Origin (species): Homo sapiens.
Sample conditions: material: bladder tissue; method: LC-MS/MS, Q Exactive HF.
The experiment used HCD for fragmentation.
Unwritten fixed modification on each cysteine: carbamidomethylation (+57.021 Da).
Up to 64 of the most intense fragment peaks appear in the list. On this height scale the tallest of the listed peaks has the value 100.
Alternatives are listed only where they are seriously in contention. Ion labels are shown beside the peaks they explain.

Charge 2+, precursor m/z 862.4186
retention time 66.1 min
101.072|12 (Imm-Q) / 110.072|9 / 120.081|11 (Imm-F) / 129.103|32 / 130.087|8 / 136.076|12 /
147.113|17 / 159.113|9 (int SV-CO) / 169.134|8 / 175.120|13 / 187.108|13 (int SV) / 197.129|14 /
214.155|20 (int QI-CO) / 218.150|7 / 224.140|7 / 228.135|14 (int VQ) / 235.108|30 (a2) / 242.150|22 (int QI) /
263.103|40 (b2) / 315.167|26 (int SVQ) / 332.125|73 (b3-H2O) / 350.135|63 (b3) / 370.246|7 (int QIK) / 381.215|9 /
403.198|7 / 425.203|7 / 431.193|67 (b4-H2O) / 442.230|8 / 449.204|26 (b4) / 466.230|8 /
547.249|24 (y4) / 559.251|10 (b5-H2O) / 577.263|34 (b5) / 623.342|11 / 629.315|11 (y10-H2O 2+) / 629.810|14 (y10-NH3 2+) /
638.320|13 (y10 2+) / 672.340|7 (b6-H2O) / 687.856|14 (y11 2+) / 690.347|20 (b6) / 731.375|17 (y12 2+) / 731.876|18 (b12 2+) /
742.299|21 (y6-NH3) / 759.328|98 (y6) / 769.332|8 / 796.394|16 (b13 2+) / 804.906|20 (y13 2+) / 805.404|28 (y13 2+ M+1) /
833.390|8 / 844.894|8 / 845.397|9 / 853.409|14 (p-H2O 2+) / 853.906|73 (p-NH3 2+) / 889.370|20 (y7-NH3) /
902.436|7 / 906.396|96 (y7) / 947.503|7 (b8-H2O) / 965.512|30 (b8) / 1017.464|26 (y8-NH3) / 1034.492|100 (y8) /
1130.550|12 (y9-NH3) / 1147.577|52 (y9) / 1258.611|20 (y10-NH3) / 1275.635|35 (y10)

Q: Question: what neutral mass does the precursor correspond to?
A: Taking the proton mass 1.00728 off the m/z and then multiplying by 2 gives 1722.823 Da.

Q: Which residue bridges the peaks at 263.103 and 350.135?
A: The gap equals 87.032 and corresponds to serine (S), which has a residue mass of 87.032.

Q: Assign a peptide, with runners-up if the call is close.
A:
1. DFSVQIKFPDREEN 99%

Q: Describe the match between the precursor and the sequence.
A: Theoretical m/z 862.4179; mass error +0.8 ppm.

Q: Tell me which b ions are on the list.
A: b2, b3, b4, b5, b6, b8, b12 and b13.

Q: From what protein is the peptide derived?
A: Vigilin (HDLBP, Q00341), residues 902 to 915.